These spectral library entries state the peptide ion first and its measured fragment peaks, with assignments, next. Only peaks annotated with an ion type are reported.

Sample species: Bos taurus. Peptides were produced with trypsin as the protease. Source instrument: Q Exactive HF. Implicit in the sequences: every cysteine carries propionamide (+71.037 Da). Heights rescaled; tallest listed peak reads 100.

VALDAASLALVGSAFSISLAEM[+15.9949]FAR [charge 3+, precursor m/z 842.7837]
picco 175.1189: 36 = y1
picco 201.1239: 31 = internal SL
picco 246.1544: 11 = y2
picco 300.1558: 23 = internal ALD
picco 393.2230: 15 = y3
picco 399.2222: 16 = b4
picco 540.2599: 21 = y4
picco 605.3009: 14 = y5-CH4SO
picco 669.3004: 35 = y5
picco 676.3385: 36 = y6-CH4SO
picco 723.3966: 23 = b8-H2O
picco 740.3339: 53 = y6
picco 812.4437: 24 = b9
picco 849.4155: 14 = y16-NH3²⁺
picco 853.4195: 36 = y7
picco 876.4561: 51 = y8-CH4SO
picco 925.5306: 31 = b10
picco 940.4457: 100 = y8
picco 989.5358: 12 = y9-CH4SO
picco 1076.5690: 20 = y10-CH4SO
picco 1140.5660: 31 = y10
picco 1287.6228: 22 = y11
Reliability: very high, 99%

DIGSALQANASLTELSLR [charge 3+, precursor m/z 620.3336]
picco 175.1187: 28 = y1
picco 201.1233: 100 = a2
picco 229.1183: 18 = b2
picco 286.1392: 8 = b3
picco 375.2339: 16 = y3
picco 488.3180: 19 = y4
picco 617.3660: 14 = y5
picco 718.4069: 51 = y6
picco 831.4888: 12 = y7
picco 918.5260: 18 = y8
picco 1103.6071: 11 = y10
Reliability: very high, 99%